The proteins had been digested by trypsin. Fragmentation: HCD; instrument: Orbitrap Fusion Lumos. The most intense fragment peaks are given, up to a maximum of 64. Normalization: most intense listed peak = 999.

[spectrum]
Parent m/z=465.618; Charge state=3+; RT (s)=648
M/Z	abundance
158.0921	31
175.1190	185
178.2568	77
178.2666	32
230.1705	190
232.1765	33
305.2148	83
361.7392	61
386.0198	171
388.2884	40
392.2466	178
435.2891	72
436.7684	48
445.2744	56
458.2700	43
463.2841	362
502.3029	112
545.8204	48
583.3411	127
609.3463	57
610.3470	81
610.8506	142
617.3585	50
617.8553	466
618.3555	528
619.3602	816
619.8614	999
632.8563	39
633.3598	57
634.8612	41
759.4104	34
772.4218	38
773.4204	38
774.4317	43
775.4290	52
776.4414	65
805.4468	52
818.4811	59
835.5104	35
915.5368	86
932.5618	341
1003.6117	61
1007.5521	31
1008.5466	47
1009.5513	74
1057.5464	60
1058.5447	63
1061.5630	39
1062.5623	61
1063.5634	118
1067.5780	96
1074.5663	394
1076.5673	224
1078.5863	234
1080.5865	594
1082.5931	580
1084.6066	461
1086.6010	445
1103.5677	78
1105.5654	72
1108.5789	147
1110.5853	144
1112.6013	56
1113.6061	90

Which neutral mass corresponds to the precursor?
A neutral mass of 1393.832 Da follows from (m/z − 1.00728) × 3.

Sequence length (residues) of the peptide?
9 residues.

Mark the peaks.
175.1190	y1
835.5104	y6
932.5618	y7
502.3029	y8 2+
392.2466	b1
463.2841	b2
617.3585	b4
158.0921	y1-NH3
818.4811	y6-NH3
915.5368	y7-NH3
458.2700	y7-NH3 2+
445.2744	b2-H2O
435.2891	a2
305.2148	tag ion

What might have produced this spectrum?
[+304.2071]-SAPGGGGK[+304.2071]R - near certain

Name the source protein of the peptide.
LIM and SH3 domain protein 1 (Lasp1, Q61792), residues 200 to 208.

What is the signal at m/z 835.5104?
The m/z 835.5104 peak is y6, meaning the last 6 residues (GGGGKR), charge 1+.

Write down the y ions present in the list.
y1, y6, y7 and y8.